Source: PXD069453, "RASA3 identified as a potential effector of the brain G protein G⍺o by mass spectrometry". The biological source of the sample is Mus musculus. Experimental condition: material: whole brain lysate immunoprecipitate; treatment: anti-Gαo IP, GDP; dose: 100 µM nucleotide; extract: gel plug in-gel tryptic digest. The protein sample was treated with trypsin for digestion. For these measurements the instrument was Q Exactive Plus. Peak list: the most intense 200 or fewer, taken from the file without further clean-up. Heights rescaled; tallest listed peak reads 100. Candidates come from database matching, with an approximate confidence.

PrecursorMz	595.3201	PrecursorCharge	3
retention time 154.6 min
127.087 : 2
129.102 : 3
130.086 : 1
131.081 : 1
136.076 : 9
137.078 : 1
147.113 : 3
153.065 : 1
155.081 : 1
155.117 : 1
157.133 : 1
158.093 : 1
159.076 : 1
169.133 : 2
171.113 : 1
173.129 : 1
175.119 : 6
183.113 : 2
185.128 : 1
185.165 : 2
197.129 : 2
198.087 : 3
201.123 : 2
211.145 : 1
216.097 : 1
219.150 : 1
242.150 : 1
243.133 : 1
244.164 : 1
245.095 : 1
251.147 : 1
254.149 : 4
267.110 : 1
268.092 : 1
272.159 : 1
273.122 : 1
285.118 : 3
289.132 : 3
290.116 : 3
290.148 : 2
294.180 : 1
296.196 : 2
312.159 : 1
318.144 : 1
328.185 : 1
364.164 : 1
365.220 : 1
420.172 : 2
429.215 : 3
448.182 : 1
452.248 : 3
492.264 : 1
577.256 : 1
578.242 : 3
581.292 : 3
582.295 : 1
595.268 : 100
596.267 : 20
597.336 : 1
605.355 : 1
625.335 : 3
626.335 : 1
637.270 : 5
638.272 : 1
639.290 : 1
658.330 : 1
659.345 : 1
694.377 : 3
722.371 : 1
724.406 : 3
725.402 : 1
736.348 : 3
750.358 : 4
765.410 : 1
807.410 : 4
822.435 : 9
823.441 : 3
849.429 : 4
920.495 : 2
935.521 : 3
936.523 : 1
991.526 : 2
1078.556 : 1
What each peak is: y(1) +K 147.11; y(2) +F 294.18; y(3) +A 365.22; y(3)++ 183.11; y(4) +S 452.25; y(5) +E 581.29; y(6) +L 694.38; y(7) +A 765.41; y(8) +G 822.44; y(9) +I 935.52; b(2) +IP 211.15; b(5) +HEC[Carbamidomethyl] 637.27; b(6) +L 750.36; b(7) +V 849.43; y(1)-H2O 129.10; y(1)-NH3 130.09; int(IGA) 242.15; int(PHE) 364.16; int(PHEC[Carbamidomethyl]LV) 736.35; y(5) M+1 582.30; b(5) M+1 638.27; y(8) M+1 823.44; y(9) M+1 936.52
Best hit: IPHEC[Carbamidomethyl]LVIGALESAFK (prob. 0.99)
Bonds covered: 12 of 15 | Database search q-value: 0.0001 | Protein's organism: Mus musculus | Precursor neutral mass: 1782.938 Da